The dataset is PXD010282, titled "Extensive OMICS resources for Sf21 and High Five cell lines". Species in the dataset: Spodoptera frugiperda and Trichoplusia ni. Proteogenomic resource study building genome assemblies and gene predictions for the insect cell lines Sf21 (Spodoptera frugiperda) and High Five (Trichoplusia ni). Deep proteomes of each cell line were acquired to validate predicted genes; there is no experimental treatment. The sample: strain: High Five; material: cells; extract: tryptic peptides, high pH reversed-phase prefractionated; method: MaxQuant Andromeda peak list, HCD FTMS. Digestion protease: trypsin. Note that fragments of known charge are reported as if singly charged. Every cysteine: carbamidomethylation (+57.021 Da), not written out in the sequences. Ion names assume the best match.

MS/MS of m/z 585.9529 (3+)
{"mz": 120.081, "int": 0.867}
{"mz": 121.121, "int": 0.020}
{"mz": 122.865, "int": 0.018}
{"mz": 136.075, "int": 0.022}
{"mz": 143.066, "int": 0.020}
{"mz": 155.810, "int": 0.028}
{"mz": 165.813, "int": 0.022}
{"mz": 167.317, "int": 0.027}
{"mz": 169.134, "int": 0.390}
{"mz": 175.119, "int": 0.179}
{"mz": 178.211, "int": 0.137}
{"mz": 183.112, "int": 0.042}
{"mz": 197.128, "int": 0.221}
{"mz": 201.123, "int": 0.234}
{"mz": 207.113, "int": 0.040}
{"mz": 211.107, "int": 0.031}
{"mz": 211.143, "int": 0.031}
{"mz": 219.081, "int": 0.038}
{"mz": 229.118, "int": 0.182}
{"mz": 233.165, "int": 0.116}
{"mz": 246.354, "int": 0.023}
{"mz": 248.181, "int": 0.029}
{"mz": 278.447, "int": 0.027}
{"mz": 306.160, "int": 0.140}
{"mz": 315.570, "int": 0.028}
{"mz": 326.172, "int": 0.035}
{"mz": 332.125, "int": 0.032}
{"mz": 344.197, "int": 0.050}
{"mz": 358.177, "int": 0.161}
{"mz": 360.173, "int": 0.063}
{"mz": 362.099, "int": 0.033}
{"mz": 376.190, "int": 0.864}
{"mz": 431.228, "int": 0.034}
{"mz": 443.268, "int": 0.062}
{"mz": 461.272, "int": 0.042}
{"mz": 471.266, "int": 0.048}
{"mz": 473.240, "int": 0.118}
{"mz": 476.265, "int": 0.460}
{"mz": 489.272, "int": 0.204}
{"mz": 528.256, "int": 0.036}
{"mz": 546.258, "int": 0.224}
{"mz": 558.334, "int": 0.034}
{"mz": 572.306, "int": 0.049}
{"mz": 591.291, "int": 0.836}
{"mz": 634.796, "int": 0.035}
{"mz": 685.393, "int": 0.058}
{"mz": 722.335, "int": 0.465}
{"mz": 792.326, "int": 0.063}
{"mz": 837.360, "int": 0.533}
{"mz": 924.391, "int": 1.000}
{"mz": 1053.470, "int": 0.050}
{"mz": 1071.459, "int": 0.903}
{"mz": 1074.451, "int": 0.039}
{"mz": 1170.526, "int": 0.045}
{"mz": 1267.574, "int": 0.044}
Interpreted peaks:
m/z 120.081: F immonium
m/z 169.134: int(PV-CO)
m/z 175.119: y1
m/z 197.128: int(PV)
m/z 201.123: a2
m/z 211.107: b2-H2O
m/z 211.143: int(IP)
m/z 229.118: b2
m/z 306.160: y2
m/z 344.197: int(PVF)
m/z 358.177: b3-H2O
m/z 360.173: y3-NH3
m/z 362.099: int(DMD)
m/z 376.190: b3
m/z 431.228: int(PVFS)
m/z 476.265: y4
m/z 489.272: b4
m/z 546.258: int(PVFSD)
m/z 591.291: y5
m/z 685.393: b6
m/z 722.335: y6
m/z 837.360: y7
m/z 924.391: y8
m/z 1071.459: y9
m/z 1170.526: y10
m/z 1267.574: y11
Sequence: EVFIPVFSDMDVAMR (99%)
Elemental formula: C79H122N18O23S2
Calculated monoisotopic mass: 1754.8372 Da
Precursor error: -0.2 ppm
Explained intensity: 87%
From protein: ATP-citrate synthase (LOC113505697, A0A7E5WTZ2)
Location: 536-550
Taxon: Trichoplusia ni
Order not shown by the fragments: E1-V2, V12-A13